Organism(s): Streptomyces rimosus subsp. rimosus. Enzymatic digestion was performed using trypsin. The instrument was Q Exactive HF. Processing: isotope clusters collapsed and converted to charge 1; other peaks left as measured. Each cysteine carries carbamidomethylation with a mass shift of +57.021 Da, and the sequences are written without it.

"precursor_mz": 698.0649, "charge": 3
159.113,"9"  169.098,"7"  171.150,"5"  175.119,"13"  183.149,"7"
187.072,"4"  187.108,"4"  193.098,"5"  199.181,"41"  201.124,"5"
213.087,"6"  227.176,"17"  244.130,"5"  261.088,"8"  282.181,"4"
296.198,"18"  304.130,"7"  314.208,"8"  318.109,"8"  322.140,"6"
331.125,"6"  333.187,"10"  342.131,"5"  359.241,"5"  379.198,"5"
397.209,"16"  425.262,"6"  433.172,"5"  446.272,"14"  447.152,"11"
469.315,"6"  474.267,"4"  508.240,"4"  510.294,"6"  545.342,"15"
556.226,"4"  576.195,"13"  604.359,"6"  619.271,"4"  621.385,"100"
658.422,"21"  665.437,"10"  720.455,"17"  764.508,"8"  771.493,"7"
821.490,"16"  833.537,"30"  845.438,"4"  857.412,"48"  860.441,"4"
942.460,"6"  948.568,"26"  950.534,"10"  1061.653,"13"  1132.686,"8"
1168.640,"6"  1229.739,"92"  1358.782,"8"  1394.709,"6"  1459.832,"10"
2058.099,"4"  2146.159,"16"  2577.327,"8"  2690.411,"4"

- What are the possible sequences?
  IISVGYTEPALDLVPVHLR - confident

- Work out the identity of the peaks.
  175.12 [y1+], 425.26 [y3+], 621.39 [y5+], 720.46 [y6+], 833.54 [y7+], 948.57 [y8+], 1061.65 [y9+], 1132.69 [y10+], 1229.74 [y11+], 1358.78 [y12+], 1459.83 [y13+], 227.18 [b2+], 314.21 [b3+], 604.36 [y5-NH3+], 296.20 [b3-H2O+], 845.44 [b8-H2O+], 950.53 [b18-H2O++], 199.18 [a2+], 159.11 [int(SV-CO)], 169.10 [int(PA)], 187.11 [int(SV)], 201.12 [int(IS)], 244.13 [int(SVG)], 282.18 [int(PAL)], 304.13 [int(GYT-H2O)], 322.14 [int(GYT)], 397.21 [int(PALD)], 510.29 [int(PALDL)]

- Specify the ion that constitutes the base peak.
  That peak, m/z 621.385, is y5+: the last 5 residues (PVHLR), charge 1+.

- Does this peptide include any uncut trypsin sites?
  Missed cleavages: none.

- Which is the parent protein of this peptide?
  Bifunctional RNase H/acid phosphatase (SRIMR7_21690, A0ABY3Z3T4), residues 196 to 214.